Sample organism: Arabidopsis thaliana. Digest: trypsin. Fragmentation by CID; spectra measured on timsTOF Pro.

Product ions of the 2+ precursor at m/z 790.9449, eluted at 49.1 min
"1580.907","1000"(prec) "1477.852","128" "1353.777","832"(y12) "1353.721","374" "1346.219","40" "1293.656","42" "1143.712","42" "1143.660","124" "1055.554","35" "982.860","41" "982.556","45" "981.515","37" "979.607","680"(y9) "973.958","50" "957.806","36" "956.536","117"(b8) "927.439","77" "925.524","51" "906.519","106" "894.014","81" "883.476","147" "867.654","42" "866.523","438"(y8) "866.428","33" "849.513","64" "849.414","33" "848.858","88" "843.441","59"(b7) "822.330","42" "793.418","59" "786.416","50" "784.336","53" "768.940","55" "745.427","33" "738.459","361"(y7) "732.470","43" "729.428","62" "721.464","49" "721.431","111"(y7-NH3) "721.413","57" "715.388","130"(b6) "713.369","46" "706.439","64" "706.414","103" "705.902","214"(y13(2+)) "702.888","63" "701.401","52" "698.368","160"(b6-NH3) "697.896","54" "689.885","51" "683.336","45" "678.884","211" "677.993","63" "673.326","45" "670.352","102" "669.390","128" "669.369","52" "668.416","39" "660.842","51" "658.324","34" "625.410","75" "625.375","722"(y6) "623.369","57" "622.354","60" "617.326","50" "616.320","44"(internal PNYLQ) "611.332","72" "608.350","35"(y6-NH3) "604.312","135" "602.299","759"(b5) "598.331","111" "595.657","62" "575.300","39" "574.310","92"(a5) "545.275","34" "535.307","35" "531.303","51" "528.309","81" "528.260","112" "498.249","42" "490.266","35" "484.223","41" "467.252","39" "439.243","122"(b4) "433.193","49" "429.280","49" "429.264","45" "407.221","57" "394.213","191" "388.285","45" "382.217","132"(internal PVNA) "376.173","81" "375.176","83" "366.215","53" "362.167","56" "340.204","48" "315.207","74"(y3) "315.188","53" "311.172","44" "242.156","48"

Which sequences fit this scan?
[Carbamidomethyl]-LGPNYLQLPVNAPK
Match probability: 0.90
Other possibilities: none

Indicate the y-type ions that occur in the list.
y3, y6, y7, y8, y9, y12 and y13.

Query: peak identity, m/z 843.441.
You are looking at b7 at m/z 843.441, which corresponds to the first 7 residues (LGPNYLQ), charge 1+.

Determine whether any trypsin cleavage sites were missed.
There are none.